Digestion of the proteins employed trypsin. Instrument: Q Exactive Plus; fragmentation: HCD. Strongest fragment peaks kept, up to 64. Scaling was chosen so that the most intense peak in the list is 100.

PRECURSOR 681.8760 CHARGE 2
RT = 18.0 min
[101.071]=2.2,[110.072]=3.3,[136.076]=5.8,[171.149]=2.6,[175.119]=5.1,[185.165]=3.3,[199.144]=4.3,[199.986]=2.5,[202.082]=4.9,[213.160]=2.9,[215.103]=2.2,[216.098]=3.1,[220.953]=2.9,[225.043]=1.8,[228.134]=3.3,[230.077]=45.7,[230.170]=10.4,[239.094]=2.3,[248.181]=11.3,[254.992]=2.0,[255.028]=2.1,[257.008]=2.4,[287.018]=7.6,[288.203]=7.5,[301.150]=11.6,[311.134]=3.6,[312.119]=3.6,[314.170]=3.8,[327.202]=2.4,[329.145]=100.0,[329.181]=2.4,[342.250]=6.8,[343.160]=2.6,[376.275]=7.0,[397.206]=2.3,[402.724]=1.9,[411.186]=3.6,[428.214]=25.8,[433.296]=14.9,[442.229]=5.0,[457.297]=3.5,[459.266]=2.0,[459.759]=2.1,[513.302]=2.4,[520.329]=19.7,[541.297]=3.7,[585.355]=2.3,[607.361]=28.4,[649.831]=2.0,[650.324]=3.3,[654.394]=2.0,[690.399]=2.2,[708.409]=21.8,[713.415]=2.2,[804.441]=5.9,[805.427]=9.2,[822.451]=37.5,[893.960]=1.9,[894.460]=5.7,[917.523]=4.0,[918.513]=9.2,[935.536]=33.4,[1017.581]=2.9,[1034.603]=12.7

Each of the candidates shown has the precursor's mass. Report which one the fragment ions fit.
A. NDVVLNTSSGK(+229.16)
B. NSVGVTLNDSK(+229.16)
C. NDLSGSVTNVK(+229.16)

A
Matched ions (b and y): 12 for A, 3 for B and 3 for C.

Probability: 99%
Fragment ions:
171.149,int(VV-CO)
185.165,int(VL-CO)
199.144,int(VV)
202.082,a2
213.160,int(VL)
215.103,int(DV)
216.098,int(NT)
228.134,int(LN)
230.077,b2
230.170,intact tag
301.150,a3
311.134,b3-H2O
312.119,b3-NH3
314.170,int(DVV)
327.202,int(VLN)
329.145,b3
329.181,int(LNT)
376.275,y1
402.724,y6-H2O^2
411.186,b4-NH3
428.214,b4
433.296,y2
459.266,y7-H2O^2
459.759,y7-NH3^2
513.302,a5
520.329,y3
541.297,b5
607.361,y4
690.399,y5-H2O
708.409,y5
804.441,y6-H2O
805.427,y6-NH3
822.451,y6
917.523,y7-H2O
918.513,y7-NH3
935.536,y7
1017.581,y8-NH3
1034.603,y8